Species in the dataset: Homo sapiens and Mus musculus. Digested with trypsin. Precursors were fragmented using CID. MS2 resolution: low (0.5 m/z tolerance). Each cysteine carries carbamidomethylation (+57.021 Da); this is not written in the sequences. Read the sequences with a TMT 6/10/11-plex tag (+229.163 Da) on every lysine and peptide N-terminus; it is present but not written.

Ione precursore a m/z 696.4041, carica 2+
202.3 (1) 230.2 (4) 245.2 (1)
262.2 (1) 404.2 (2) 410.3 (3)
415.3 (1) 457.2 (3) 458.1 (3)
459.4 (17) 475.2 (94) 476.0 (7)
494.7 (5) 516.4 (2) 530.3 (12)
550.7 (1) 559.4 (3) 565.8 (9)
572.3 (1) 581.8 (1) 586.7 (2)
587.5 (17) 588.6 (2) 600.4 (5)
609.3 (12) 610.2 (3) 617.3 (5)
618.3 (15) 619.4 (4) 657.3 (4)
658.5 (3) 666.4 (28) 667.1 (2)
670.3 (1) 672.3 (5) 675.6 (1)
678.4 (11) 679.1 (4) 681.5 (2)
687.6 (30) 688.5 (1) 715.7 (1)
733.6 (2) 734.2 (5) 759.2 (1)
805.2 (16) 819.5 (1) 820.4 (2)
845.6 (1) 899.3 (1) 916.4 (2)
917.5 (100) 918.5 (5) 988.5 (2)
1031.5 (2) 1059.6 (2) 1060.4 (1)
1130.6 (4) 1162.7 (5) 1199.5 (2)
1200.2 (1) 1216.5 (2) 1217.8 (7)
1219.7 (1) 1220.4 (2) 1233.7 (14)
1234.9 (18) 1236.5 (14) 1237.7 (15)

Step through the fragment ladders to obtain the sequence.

Precursor m/z = 696.4041, charge = 2+, neutral mass = 1390.794 Da.

In the y series, reading runs from the C-terminus and begins at water plus a proton (19.018):
y(n) 404.2: +385.2 = residues left unassigned
y(n) 475.2: +71.0 = A
y(n) 734.2: +259.0 = possibly C(+57.02) + V, or M + Q (order not shown)
y(n) 805.2: +71.0 = A
How far from the last y ion to MH+? 586.6 = K(+229.16) with the terminal +229.16

b series, N-terminal residue first, counted from a proton (1.007):
b1 587.5: +586.5 = K(+229.16) with the terminal +229.16
b(n) 917.5: +330.0 = residues left unassigned
b(n) 1059.6: +142.1 = maybe A + A
b(n) 1130.6: +71.0 = A
b(n) 1217.8: +87.2 = S
The gap from the last b ion to the whole peptide (MH+, less water) is 156.0, which corresponds to R

Across the two ladders, b 1059.6 to the complement of y 404.2: 71.0 = A

The steps fix KA(259.0 Da)AAASR, where a mass stands for residues that they leave open.

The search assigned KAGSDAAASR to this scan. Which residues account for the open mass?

- GSD: calculated 259.080, observed 259.0
The whole peptide comes to 1390.793 Da, against 1390.794 measured.

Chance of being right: 99%
Ions assigned: 404.2 is y4 | 457.2 is y5-H2O | 459.4 is b5++ | 475.2 is y5 | 476.0 is y5 isotope | 530.3 is b7++ | 559.4 is a1 | 565.8 is b8++ | 587.5 is b1 | 588.6 is b1 isotope | 609.3 is b9++ | 734.2 is y8 | 805.2 is y9 | 917.5 is b5 | 918.5 is b5 isotope | 1059.6 is b7 | 1130.6 is b8 | 1217.8 is b9